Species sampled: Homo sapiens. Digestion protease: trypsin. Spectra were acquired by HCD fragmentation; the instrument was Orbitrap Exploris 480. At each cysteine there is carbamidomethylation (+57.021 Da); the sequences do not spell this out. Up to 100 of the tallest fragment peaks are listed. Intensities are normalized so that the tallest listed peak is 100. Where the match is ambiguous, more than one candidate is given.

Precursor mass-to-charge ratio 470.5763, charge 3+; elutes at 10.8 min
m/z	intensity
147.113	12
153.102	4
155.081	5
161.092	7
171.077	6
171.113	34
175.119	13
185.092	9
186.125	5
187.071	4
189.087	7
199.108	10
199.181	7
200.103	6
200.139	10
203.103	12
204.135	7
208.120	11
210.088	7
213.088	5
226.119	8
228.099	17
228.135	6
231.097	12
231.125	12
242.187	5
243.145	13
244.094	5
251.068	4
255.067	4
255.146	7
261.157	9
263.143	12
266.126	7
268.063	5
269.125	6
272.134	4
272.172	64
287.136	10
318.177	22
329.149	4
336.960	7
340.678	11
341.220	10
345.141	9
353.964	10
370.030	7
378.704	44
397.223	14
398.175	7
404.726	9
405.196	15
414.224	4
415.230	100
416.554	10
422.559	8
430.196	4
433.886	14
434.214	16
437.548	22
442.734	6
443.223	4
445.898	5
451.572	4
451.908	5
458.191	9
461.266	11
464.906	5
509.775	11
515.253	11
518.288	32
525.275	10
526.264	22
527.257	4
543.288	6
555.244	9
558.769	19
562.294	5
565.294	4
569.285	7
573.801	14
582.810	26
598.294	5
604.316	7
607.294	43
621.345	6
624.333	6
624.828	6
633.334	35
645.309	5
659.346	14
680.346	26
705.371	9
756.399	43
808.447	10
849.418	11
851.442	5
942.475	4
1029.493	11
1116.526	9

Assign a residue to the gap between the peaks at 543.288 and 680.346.
For a gap of 137.058, the match is histidine (H), with residue mass 137.059.

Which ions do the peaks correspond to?
415.23 y5; 633.33 y12 2+; 518.29 y10 2+; 680.35 y7; 582.81 y11 2+; 318.18 y4; 526.26 y6-NH3; 228.10 b3-H2O; 434.21 b8 2+; 573.80 y11-H2O 2+; 243.15 y3-H2O; 147.11 y1; 208.12 y5 2+; 849.42 b8-H2O; 340.68 y7 2+; 509.78 y10-NH3 2+; 461.27 y9 2+; 808.45 y8; 404.73 y8 2+; 345.14 internal-TEN; 261.16 y3; 422.56 y12 3+; 204.14 y2; 269.13 internal-PGGG; 543.29 y6; 624.83 y12-NH3 2+; 624.33 y12-H2O 2+; 186.13 y2-H2O; 464.91 p-NH3 3+; 451.91 y13 3+ iso1; 451.57 y13 3+

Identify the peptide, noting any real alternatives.
GSTENLKHQPGGGK (confidence 0.99)